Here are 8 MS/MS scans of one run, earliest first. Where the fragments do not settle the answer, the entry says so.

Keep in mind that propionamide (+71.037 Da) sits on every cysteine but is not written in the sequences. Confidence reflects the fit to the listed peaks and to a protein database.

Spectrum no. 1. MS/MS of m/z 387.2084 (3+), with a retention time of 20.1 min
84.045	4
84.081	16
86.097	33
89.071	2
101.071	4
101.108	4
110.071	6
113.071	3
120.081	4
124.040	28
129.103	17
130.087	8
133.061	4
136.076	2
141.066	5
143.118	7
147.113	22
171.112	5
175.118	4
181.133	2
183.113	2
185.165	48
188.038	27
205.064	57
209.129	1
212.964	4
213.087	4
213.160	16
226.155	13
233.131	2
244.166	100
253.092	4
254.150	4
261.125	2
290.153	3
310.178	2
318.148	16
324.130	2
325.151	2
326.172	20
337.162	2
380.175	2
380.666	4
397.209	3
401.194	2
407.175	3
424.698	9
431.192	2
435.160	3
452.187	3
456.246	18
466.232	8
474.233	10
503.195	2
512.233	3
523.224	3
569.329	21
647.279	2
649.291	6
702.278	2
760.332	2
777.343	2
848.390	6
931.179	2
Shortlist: no confident match

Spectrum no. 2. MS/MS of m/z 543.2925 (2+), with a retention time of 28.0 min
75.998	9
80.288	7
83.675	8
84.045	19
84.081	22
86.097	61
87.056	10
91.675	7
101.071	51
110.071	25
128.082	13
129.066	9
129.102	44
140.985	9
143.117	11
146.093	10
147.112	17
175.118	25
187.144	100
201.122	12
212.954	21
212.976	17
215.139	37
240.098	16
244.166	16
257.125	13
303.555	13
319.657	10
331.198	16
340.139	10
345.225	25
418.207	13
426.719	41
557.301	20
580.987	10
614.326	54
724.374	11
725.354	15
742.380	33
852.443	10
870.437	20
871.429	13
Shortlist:
1. TLQQGPDGLR isolated at M+1 | 99%
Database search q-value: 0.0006
Peaks accounted for: 84.045 is Imm-Q-NH3 | 86.097 is Imm-L/I | 101.071 is Imm-Q | 175.118 is y1 | 187.144 is a2 | 215.139 is b2 | 257.125 is int(QQ) | 345.225 is y3 | 426.719 is y8-H2O++ | 557.301 is y5 | 614.326 is y6 | 724.374 is y7-H2O | 725.354 is y7-NH3 | 742.380 is y7 | 852.443 is y8-H2O | 870.437 is y8

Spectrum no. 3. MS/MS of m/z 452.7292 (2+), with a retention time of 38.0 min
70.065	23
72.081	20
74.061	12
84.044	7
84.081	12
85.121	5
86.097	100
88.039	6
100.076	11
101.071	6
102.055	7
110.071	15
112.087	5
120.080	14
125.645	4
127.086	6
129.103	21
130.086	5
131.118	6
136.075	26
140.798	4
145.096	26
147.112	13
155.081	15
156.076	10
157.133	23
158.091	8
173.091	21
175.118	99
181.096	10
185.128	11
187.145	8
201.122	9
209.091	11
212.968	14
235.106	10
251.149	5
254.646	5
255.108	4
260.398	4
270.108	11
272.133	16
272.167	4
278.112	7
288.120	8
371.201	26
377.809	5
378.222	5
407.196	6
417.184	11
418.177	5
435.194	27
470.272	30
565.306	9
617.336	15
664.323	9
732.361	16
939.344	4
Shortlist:
1. ATDFVVD(-h2o)R | 90%
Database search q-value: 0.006
Peaks accounted for: 72.081 is Imm-V | 74.061 is Imm-T | 88.039 is Imm-D | 112.087 is Imm-R-NH3 | 120.080 is Imm-F | 145.096 is a2 | 155.081 is b2-H2O | 158.091 is y1-NH3 | 173.091 is b2 | 175.118 is y1 | 255.108 is y2-NH3 | 270.108 is b3-H2O | 272.133 is y2 | 288.120 is b3 | 371.201 is y3 | 417.184 is b4-H2O | 435.194 is b4 | 470.272 is y4 | 617.336 is y5 | 732.361 is y6

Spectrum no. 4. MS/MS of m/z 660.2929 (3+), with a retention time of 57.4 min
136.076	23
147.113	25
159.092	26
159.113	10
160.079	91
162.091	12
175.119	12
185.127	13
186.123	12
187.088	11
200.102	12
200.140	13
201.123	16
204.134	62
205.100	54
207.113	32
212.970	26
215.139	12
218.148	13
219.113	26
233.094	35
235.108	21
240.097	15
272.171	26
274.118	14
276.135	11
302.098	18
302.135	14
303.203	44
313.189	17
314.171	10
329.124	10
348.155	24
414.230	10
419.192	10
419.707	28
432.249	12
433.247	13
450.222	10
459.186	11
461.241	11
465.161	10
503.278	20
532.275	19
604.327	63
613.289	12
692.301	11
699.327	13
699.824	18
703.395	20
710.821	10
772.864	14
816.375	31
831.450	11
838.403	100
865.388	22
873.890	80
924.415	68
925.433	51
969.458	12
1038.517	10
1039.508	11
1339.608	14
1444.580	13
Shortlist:
1. MTDSFTEQADQVTAEVGK and a sodium ion in place of a proton (+21.982 Da), position not fixed by the fragments | 90%
Peaks accounted for: 147.113 is y1 | 186.123 is y2-H2O | 204.134 is y2 | 205.100 is a2 | 233.094 is b2 | 302.135 is int(TAE) | 303.203 is y3 | 414.230 is y4-H2O | 432.249 is y4 | 503.278 is y5 | 604.327 is y6 | 699.327 is y13++ | 699.824 is y13++ iso1 | 703.395 is y7 | 772.864 is y14++ | 816.375 is y15++ | 831.450 is y8 | 865.388 is y16-NH3++ | 873.890 is y16++ | 924.415 is y17++ | 1039.508 is y10

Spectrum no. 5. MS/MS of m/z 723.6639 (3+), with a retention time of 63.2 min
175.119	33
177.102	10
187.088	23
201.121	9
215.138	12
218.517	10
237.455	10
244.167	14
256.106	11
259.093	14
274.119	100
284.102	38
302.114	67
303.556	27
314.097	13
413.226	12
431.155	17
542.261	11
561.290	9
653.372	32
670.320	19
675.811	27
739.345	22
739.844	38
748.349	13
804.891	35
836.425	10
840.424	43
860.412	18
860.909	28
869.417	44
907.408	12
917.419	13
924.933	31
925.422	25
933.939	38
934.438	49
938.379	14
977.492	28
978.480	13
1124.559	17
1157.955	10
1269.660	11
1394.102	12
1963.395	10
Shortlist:
1. DWEELQQDFHGIQETHR isolated at M+1 | 99%
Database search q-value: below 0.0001
Peaks accounted for: 175.119 is y1 | 259.093 is int(EE) | 274.119 is a2 | 284.102 is b2-H2O | 302.114 is b2 | 413.226 is y3 | 431.155 is b3 | 542.261 is y4 | 670.320 is y5 | 675.811 is y11-NH3++ | 739.345 is y12-H2O++ | 739.844 is y12-NH3++ | 748.349 is y12++ | 804.891 is y13++ | 840.424 is y7 | 860.412 is y14-H2O++ | 860.909 is y14-NH3++ | 869.417 is y14++ | 924.933 is y15-H2O++ | 925.422 is y15-NH3++ | 933.939 is y15++ | 934.438 is y15++ iso1 | 977.492 is y8 | 1124.559 is y9

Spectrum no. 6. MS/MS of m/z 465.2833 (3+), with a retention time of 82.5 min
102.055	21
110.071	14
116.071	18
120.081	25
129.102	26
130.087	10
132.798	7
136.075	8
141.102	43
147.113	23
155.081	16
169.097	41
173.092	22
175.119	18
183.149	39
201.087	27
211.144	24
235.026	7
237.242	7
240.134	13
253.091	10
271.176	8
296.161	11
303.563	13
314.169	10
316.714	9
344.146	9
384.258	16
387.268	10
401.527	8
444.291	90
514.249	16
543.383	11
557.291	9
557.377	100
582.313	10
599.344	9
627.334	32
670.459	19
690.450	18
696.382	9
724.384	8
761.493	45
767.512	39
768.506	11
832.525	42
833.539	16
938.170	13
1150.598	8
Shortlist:
1. AEE(me)LGLPILGVLR | 85%
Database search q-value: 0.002
Peaks accounted for: 102.055 is Imm-E | 173.092 is a2 | 175.119 is y1 | 183.149 is int(LP-CO) | 201.087 is b2 | 211.144 is int(LP) | 271.176 is y2-NH3 | 296.161 is int(E(me)LG-H2O) | 314.169 is int(E(me)LG) | 344.146 is b3 | 384.258 is y7++ | 387.268 is y3 | 444.291 is y4 | 514.249 is b5 | 557.377 is y5 | 627.334 is b6 | 670.459 is y6 | 724.384 is b7 | 767.512 is y7

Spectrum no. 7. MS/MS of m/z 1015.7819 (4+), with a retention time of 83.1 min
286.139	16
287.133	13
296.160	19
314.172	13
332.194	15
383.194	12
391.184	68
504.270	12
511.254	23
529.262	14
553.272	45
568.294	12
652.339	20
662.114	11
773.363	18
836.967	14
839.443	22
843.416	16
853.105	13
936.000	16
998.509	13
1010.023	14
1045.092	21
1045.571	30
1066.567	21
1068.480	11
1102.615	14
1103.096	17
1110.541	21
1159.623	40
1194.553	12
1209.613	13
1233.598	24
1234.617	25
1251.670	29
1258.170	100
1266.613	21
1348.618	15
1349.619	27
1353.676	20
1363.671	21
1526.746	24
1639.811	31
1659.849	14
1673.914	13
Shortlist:
1. AKFDLSEGPSKPTTLAVQFLSEGSTLSGVDTELVGTGYR isolated at M+2 | 50%
2. AKFDLSEGPSKPTTLAVQ(deam)FLSEGSTLSGVDTELVGTGYR isolated at M+1 | 10%
The extra dalton could be deamidation or an isotope peak.
Peaks accounted for for the leading candidate: 553.272 is y5 | 652.339 is y6 | 936.000 is b18++ | 1110.541 is y10 | 1209.613 is y11 | 1234.617 is y24-H2O++ | 1266.613 is y12 | 1353.676 is y13

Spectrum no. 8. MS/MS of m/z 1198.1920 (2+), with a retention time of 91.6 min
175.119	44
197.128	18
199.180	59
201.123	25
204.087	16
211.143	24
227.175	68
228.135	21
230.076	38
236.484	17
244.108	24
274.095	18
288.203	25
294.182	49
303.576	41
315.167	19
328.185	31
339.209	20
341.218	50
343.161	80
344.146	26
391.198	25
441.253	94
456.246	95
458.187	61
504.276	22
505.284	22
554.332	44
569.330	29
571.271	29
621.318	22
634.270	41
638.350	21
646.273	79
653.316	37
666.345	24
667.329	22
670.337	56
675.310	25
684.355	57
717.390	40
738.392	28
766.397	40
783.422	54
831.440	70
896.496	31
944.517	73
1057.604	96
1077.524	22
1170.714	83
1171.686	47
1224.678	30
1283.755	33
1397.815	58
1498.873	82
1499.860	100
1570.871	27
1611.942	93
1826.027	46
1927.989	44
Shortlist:
1. LLNDLDVLTNLILLNYIFFK isolated at M+1 | 99%
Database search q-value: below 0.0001
Peaks accounted for: 199.180 is a2 | 227.175 is b2 | 228.135 is int(LN) | 230.076 is int(ND) | 294.182 is y2 | 328.185 is int(LDV) | 341.218 is b3 | 343.161 is int(LND) | 344.146 is int(DLD) | 391.198 is int(LNY) | 441.253 is y3 | 456.246 is b4 | 458.187 is int(NDLD) | 554.332 is y4 | 569.330 is b5 | 666.345 is b6-H2O | 667.329 is b6-NH3 | 684.355 is b6 | 717.390 is y5 | 766.397 is b7-NH3 | 783.422 is b7 | 831.440 is y6 | 896.496 is b8 | 944.517 is y7 | 1057.604 is y8 | 1170.714 is y9 | 1224.678 is b11 | 1283.755 is y10 | 1397.815 is y11 | 1498.873 is y12 | 1611.942 is y13 | 1826.027 is y15

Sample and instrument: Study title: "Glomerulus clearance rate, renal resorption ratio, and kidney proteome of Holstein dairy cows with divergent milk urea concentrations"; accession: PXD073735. Organism: Bos taurus. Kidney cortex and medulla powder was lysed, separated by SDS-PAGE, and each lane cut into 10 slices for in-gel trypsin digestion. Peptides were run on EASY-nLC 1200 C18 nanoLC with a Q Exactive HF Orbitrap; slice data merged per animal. The sample: strain: German Holstein; material: kidney cortex and medulla; medium: total mixed ration, 15% crude protein. Protease: trypsin. MS used: Q Exactive HF.